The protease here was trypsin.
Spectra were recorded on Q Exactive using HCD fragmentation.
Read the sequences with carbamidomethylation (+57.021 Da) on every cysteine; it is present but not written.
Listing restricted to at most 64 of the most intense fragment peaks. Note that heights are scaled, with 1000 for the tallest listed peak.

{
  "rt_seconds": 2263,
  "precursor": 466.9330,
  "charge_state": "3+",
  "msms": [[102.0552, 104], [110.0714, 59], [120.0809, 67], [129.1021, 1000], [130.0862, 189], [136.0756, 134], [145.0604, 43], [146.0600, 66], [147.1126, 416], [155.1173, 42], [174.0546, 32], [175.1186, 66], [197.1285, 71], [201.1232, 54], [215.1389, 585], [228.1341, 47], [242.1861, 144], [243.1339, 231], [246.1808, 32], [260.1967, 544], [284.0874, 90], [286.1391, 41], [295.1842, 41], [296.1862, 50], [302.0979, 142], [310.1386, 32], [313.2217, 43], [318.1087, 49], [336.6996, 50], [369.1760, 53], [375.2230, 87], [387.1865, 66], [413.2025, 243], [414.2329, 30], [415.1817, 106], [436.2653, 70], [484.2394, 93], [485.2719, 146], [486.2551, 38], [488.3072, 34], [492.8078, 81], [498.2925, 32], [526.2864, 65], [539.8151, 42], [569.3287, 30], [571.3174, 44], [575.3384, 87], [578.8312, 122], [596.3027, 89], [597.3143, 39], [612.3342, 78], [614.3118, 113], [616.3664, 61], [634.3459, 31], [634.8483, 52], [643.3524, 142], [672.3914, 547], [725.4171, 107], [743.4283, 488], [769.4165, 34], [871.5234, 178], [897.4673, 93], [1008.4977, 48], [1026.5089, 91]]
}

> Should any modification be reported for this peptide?
No, there is none to report.

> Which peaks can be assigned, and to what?
y1 +K 147.11, y2 +I 260.20, y3 +D 375.22, y4 +L 488.31, y5 +S 575.34, y6 +P 672.39, y6²⁺ 336.70, y7 +A 743.43, y8 +K 871.52, y8²⁺ 436.27, y9²⁺ +I 492.81, y11²⁺ +GD 578.83, y12²⁺ +E 643.35, b2 +LE 243.13, b4 +GD 415.18, y1-H2O 129.10, y1-NH3 130.09, y2-H2O 242.19, y7-H2O 725.42, y12-H2O²⁺ 634.35, a2 215.14, a4 387.19, int(SL) 201.12, int(EGD-H2O) 284.09, int(GDI) 286.14, int(EGD) 302.10, int(IKA) 313.22, int(PSLD) 413.20, int(GDIK) 414.23, int(PSLDI) 526.29, E immonium 102.06

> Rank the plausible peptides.
1) LEGDIKAPSLDIK (confidence 0.99)